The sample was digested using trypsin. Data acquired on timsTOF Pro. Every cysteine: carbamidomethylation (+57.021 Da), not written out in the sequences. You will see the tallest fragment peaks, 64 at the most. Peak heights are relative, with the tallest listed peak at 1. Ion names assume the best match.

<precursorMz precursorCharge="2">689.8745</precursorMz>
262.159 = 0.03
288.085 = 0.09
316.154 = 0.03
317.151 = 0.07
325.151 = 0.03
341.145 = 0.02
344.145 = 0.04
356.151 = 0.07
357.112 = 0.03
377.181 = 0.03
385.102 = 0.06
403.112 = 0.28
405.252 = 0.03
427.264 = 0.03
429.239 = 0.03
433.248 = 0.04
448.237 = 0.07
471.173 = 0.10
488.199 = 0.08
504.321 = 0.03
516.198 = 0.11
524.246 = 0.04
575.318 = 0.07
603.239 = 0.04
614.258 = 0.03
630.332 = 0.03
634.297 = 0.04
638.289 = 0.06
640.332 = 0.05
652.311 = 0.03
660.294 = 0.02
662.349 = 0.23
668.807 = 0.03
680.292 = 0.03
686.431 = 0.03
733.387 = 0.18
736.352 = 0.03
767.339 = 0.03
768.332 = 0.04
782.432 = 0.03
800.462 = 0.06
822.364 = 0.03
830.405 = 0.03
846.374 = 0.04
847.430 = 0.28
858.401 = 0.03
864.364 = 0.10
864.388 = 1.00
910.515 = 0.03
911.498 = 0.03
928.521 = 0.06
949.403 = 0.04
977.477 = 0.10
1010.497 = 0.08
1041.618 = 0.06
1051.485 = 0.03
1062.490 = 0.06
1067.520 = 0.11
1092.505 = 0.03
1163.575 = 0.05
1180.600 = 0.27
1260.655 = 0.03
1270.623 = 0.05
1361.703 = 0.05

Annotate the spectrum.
{"433.248": "internal-VLGY", "575.318": "y5", "640.332": "y12^2", "662.349": "y6", "733.387": "y7", "830.405": "y8-NH3", "847.430": "y8", "1010.497": "y9", "1067.520": "y10", "1163.575": "y11-NH3", "1180.600": "y11"}

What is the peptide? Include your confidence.
VVLGYNASGTELR
Estimated probability: 99%